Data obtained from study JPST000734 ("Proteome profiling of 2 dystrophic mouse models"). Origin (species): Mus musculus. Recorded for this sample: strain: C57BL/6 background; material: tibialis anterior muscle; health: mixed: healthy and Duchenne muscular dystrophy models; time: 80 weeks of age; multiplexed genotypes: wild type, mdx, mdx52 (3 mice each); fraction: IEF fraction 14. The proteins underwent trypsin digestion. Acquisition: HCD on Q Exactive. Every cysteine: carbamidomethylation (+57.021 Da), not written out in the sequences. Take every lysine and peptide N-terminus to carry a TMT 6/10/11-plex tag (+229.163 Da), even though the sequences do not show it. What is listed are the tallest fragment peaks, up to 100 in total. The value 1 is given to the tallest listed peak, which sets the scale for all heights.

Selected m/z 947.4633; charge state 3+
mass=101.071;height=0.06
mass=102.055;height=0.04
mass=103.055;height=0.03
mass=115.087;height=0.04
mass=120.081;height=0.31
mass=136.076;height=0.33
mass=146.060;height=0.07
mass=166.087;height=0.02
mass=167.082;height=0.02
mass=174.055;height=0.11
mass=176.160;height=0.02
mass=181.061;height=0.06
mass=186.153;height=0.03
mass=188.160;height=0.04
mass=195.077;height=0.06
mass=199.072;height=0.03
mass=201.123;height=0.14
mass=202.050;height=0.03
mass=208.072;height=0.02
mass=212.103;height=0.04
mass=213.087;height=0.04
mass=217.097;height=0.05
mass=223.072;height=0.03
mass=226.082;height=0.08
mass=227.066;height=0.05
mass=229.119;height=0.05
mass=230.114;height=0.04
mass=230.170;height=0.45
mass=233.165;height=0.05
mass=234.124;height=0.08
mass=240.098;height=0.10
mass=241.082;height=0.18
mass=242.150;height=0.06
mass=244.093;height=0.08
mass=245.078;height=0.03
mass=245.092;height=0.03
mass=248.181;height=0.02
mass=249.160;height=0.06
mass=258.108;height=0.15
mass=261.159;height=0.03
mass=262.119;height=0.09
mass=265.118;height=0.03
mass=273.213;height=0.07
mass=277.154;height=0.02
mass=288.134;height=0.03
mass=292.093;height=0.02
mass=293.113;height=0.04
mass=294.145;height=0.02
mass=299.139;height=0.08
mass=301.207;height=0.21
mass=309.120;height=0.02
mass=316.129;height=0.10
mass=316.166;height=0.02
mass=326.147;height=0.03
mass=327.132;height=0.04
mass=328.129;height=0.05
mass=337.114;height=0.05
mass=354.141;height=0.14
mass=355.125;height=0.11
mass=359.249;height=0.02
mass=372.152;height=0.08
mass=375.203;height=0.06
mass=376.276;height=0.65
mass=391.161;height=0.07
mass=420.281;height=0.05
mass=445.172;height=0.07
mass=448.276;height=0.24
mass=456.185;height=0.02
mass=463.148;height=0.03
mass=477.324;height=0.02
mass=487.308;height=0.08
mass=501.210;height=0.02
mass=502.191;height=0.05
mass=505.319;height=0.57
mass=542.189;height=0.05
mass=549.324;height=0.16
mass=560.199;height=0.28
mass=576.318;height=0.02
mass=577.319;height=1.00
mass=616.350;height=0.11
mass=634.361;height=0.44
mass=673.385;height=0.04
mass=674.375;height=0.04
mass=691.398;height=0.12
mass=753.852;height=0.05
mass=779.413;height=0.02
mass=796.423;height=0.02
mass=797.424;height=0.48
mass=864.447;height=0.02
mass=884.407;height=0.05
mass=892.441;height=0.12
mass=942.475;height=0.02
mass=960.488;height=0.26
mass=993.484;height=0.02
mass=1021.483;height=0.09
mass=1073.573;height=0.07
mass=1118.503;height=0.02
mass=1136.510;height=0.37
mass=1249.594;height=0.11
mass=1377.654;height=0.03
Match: AFEPW[Dioxidation]EDIQENFLYYEEK [90%]
Elemental formula: C127[13C]8H188N24[15N]2O41; Monoisotopic mass: 2839.3634 Da; Error: +1.6 ppm; Matched intensity: 83%; Cleavages seen: 15 of 17; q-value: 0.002; Stretches of unproven order: E10-F12
Marked peaks: 101.071 -> imm Q; 102.055 -> imm E; 120.081 -> imm F; 136.076 -> imm Y; 201.123 -> internal DI-CO; 226.082 -> internal EN-H2O; 227.066 -> internal ED-H2O; 229.119 -> internal DI; 230.114 -> internal QE-CO; 230.170 -> tag ion; 233.165 -> internal FL-CO; 234.124 -> internal NF-CO; 240.098 -> internal QE-H2O; 242.150 -> internal IQ; 244.093 -> internal EN; 245.078 -> internal ED; 249.160 -> internal LY-CO; 258.108 -> internal QE; 261.159 -> internal FL; 262.119 -> internal NF; 265.118 -> internal YE-CO; 273.213 -> a1; 277.154 -> internal LY; 288.134 -> internal PW[Dioxidation]-CO; 293.113 -> internal YE; 299.139 -> internal YY-CO; 301.207 -> b1; 316.129 -> internal PW[Dioxidation]; 327.132 -> internal YY; 354.141 -> internal QEN-H2O; 359.249 -> y1-NH3; 372.152 -> internal QEN; 375.203 -> internal NFL; 376.276 -> y1; 391.161 -> internal ENF; 420.281 -> a2; 445.172 -> internal EPW[Dioxidation]; 448.276 -> b2; 463.148 -> internal W[Dioxidation]ED; 487.308 -> y2-H2O; 505.319 -> y2; 549.324 -> a3; 560.199 -> internal PW[Dioxidation]ED; 577.319 -> b3; 616.350 -> y3-H2O; 634.361 -> y3; 674.375 -> b4; 779.413 -> y4-H2O; 797.424 -> y4; 864.447 -> a5; 892.441 -> b5; 942.475 -> y5-H2O; 960.488 -> y5; 993.484 -> a6; 1021.483 -> b6; 1073.573 -> y6; 1118.503 -> b7-H2O; 1136.510 -> b7; 1249.594 -> b8; 1377.654 -> b9